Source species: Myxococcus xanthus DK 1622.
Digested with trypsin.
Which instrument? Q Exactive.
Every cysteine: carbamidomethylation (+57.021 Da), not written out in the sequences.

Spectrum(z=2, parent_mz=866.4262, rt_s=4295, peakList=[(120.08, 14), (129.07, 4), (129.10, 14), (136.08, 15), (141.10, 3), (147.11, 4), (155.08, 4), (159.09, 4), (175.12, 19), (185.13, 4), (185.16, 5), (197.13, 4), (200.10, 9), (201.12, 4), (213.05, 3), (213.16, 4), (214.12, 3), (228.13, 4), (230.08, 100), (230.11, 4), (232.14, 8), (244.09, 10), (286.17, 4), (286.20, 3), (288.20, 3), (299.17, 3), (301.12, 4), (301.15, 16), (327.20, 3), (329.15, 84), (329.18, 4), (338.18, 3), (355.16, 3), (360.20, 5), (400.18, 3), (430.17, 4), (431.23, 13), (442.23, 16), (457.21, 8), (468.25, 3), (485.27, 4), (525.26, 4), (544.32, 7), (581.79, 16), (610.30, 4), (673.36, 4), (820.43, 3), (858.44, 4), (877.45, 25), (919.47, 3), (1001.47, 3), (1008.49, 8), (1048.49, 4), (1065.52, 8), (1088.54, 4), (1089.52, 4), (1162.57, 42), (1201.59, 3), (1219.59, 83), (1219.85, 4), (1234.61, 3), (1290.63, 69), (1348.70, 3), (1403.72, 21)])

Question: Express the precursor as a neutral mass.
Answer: 1730.838 Da, found by subtracting 1.00728 from the m/z and multiplying the difference by 2.

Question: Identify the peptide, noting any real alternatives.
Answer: DNVIAGPGMGFEIAQGR
Posterior probability: 99%
Close rivals: n/a

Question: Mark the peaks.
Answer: immonium F at 120.08, internal AG at 129.07, internal GP at 155.08, y1 at 175.12, internal IA at 185.13, internal VI-CO at 185.16, internal AQ at 200.10, b2-NH3 at 213.05, internal VI at 213.16, internal NV at 214.12, b2 at 230.08, y2 at 232.14, a3 at 301.15, internal NVI at 327.20, b3 at 329.15, y3 at 360.20, y4 at 431.23, b4 at 442.23, y5 at 544.32, y11²⁺ at 581.79, y12²⁺ at 610.30, y6 at 673.36, y7 at 820.43, y8 at 877.45, y9 at 1008.49, y10-NH3 at 1048.49, y10 at 1065.52, y11 at 1162.57, y12-H2O at 1201.59, y12 at 1219.59, y13 at 1290.63, y14 at 1403.72

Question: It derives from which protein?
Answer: Acyl-CoA dehydrogenase family protein (MXAN_5895, Q1CZZ1), residues 245 to 261.